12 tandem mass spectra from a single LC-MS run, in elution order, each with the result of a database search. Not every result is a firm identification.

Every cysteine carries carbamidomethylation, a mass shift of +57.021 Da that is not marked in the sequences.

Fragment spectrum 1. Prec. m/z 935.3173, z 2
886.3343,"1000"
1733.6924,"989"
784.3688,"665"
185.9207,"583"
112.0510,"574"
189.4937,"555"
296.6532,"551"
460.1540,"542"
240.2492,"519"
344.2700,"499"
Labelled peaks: none
Leading candidate: no peptide assigned

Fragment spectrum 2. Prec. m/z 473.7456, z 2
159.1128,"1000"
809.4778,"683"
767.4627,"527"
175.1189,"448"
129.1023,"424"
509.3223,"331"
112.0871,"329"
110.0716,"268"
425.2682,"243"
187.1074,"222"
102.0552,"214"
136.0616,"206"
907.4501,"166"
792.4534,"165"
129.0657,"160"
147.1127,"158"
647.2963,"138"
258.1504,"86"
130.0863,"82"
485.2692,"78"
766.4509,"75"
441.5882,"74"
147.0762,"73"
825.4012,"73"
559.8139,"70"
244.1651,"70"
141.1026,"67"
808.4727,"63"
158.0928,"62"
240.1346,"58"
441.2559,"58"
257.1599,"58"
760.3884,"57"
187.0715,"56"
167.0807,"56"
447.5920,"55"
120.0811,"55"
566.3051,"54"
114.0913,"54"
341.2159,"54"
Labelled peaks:
mz,ion
159.11,a2
129.10,y1-H2O
187.11,b2
102.06,E immonium
147.11,y1
647.30,y6
130.09,y1-NH3
257.16,y2-H2O
760.39,y7
Leading candidate: SVLGEADQK
Probability: 75%

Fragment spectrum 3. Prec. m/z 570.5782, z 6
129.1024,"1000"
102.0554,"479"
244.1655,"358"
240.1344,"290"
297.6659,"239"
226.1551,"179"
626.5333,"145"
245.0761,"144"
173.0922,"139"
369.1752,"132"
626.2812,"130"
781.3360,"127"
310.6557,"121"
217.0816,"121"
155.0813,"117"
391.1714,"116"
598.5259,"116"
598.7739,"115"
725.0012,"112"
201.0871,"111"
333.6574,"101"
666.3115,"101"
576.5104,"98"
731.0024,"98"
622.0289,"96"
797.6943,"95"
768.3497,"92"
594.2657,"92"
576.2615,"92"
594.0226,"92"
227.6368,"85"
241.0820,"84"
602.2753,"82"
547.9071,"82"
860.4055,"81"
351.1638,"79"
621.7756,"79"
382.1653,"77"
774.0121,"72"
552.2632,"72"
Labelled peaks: none
Leading candidate: no peptide assigned

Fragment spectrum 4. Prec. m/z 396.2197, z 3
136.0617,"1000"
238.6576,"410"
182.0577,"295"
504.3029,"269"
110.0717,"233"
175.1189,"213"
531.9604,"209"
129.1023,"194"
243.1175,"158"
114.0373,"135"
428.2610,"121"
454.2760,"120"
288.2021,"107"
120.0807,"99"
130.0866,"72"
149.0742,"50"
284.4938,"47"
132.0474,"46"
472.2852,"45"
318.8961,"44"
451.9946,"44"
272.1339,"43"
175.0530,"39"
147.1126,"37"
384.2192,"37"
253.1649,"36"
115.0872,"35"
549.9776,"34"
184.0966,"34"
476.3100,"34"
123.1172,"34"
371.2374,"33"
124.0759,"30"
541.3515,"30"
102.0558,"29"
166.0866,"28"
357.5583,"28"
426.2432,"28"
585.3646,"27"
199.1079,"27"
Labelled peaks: none
Leading candidate: unidentified

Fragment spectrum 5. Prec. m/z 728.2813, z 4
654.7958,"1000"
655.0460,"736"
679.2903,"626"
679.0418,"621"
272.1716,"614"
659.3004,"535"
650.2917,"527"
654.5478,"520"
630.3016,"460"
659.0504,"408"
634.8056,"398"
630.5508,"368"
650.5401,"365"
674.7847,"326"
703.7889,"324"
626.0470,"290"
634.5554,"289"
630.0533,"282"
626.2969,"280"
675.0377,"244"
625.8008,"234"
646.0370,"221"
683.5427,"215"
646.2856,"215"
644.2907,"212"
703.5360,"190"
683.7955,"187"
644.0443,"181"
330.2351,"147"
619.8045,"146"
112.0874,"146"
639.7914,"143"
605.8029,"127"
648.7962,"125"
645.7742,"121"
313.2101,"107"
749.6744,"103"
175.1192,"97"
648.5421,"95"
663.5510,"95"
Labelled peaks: none
Leading candidate: no reliable match

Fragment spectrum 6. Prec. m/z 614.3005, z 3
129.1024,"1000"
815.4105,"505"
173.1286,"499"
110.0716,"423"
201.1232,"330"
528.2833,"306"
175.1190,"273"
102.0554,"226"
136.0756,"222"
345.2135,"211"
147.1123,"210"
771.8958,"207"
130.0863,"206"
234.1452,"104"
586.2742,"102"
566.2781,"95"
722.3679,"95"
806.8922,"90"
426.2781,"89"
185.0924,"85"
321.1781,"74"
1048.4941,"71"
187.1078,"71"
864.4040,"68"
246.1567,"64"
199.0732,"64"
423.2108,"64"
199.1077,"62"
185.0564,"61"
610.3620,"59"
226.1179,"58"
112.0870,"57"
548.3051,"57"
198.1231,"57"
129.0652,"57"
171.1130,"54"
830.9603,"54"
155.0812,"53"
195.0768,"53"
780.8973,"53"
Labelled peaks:
mz,ion
129.10,y1-H2O
815.41,y16-H3PO4(2+)
173.13,a2
201.12,b2
102.06,E immonium
147.11,y1
771.90,y15-H3PO4(2+)
130.09,y1-NH3
234.15,y2
566.28,y6
722.37,y14-H3PO4(2+)
321.18,y3
1048.49,y10
864.40,y16(2+)
112.09,R-NH3 immonium
Leading candidate: ISVGRLS(+79.97)PQQESSASSK
Probability: 98%
Modifications: phosphorylation on S7
Bonds covered: 7 of 16
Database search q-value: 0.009

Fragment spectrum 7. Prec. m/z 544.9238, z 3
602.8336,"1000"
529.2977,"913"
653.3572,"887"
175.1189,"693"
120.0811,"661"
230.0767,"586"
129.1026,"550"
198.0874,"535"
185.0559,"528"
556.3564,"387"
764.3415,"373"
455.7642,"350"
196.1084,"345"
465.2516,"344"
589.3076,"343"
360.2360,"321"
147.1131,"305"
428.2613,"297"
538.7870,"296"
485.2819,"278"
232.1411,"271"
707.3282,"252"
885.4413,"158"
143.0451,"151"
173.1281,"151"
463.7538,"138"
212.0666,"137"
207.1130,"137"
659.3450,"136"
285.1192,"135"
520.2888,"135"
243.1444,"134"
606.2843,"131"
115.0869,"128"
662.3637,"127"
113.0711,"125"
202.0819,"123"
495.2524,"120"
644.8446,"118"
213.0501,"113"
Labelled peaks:
mz,ion
602.83,y10-H3PO4(2+)
529.30,y9-H3PO4(2+)
653.36,y11-H3PO4(2+)
120.08,F immonium
230.08,b2
129.10,y1-H2O
556.36,y5
764.34,b6-NH3
455.76,y8-H3PO4(2+)
360.24,y3
147.11,y1
212.07,b2-H2O
202.08,a2
213.05,b2-NH3
Leading candidate: DNTFFRES(+79.97)PVGRK
Probability: 99%
Modifications: phosphorylation on S8
Bonds covered: 4 of 12
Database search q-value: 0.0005

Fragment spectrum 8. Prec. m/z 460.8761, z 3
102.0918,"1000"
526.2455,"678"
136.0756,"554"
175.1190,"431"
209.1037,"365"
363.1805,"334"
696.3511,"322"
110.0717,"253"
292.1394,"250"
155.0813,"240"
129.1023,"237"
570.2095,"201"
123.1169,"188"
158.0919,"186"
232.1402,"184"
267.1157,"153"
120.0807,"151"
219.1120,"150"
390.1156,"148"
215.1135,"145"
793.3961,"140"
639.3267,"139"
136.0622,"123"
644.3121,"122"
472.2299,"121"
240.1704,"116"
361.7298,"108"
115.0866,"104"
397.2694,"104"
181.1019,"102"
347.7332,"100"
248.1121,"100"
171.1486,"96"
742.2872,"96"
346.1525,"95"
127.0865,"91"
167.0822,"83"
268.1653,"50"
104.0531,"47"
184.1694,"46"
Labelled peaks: none
Leading candidate: none found

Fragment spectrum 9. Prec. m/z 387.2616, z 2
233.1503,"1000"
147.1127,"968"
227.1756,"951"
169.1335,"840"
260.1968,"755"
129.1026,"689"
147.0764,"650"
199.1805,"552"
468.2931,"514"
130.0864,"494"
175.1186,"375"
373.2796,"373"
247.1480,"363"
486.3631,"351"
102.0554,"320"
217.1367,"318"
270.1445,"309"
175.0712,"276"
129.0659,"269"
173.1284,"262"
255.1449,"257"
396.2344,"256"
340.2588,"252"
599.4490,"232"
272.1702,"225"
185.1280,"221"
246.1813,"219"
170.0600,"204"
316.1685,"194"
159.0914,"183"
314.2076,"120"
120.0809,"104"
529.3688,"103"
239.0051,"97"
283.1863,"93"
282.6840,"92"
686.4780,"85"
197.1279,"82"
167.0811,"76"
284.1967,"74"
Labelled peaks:
mz,ion
147.11,y1
260.20,y2
129.10,y1-H2O
147.08,a2
130.09,y1-NH3
373.28,y3
486.36,y4
270.14,b3-H2O
175.07,b2
340.26,internal-LII
599.45,y5
314.21,internal-SLI
686.48,y6
Leading candidate: SSLIILK
Probability: 80%
Other possibilities: SSILIIK (confidence 10%); SSLIIIK (confidence 10%)

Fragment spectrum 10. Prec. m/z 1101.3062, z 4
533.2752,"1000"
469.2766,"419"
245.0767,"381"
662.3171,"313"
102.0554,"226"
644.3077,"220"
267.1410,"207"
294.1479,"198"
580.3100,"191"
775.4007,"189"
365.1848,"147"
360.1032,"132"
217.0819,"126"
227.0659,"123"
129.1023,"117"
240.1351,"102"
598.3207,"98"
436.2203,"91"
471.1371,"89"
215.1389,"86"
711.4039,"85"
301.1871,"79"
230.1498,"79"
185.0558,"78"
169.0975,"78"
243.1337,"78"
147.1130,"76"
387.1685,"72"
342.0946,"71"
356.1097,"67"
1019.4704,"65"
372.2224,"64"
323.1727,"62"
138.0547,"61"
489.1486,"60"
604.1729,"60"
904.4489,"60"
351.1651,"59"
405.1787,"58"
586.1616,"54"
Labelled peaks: none
Leading candidate: unassigned

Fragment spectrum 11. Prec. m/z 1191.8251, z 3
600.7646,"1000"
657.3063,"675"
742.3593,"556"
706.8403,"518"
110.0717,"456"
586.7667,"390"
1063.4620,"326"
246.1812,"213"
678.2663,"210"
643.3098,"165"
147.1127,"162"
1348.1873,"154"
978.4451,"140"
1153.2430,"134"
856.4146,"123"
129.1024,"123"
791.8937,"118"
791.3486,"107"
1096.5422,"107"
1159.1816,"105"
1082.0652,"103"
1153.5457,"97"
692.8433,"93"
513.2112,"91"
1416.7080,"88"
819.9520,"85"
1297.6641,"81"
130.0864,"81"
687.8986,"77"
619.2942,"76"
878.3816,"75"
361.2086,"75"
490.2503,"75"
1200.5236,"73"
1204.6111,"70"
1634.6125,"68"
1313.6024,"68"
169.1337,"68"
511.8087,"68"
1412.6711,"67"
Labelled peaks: none
Leading candidate: unassigned

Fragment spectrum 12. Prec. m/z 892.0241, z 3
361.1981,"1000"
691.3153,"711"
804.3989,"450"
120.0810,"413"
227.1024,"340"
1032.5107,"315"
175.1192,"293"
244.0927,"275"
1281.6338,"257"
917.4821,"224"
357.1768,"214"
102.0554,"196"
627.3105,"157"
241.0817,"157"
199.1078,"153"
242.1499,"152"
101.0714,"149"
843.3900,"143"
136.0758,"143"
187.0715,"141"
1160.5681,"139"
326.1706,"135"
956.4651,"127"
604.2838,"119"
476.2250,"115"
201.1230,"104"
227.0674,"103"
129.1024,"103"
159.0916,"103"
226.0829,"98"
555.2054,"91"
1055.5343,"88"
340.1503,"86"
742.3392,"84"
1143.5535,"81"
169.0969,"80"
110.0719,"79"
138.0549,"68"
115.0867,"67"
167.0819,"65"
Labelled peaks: none
Leading candidate: no peptide assigned

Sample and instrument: The sample under study is from Homo sapiens. The sample: health: multiple myeloma; strain: AMO-1; extract: phosphopeptide enrichment (Fe3+-IMAC). The digesting enzyme was trypsin. How were the spectra acquired? On Q Exactive Plus, using HCD.